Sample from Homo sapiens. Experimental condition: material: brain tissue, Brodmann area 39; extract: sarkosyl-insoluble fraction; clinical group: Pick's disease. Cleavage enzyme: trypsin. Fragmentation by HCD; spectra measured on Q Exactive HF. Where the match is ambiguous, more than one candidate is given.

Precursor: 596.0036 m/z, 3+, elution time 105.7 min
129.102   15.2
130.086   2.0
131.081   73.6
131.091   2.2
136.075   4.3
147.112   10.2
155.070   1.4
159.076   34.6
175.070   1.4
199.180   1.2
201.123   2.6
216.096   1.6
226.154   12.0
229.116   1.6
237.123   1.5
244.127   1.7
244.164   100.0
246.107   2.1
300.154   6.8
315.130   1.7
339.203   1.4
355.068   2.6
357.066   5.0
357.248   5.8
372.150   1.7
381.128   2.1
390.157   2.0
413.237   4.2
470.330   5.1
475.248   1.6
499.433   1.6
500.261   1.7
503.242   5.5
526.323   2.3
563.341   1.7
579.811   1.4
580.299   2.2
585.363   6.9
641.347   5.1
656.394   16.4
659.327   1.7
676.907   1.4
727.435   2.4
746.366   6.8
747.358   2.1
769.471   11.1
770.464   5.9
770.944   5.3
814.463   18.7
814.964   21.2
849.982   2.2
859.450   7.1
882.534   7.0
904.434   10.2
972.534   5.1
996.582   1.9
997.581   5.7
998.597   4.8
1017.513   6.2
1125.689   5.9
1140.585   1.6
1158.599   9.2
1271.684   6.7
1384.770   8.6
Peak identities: 147.112 = y1 | 244.164 = y2 | 357.248 = y3 | 470.330 = y4 | 585.363 = y5 | 656.394 = y6 | 769.471 = y7 | 997.581 = y9 | 1125.689 = y10 | 563.341 = y10^2+ | 676.907 = y12^2+ | 727.435 = y13^2+ | 770.944 = y14^2+ | 814.463 = y15^2+ | 849.982 = y16^2+ | 159.076 = b2 | 246.107 = b3 | 904.434 = b9 | 1017.513 = b10 | 129.102 = y1-H2O | 130.086 = y1-NH3 | 226.154 = y2-H2O | 315.130 = b4-H2O | 500.261 = b10-H2O^2+ | 131.081 = a2 | 175.070 = internal SS | 201.123 = internal DI-CO | 216.096 = internal TN | 229.116 = internal DI | 244.127 = internal KD | 300.154 = internal LAD | 390.157 = internal SSTN | 413.237 = internal DILA | 814.964 = y15^2+ 13C
Peptide call: SASSTNLKDILADLIPK - 0.99
Bond coverage: 15 of 16
Peptide ends: one end was not made by the enzyme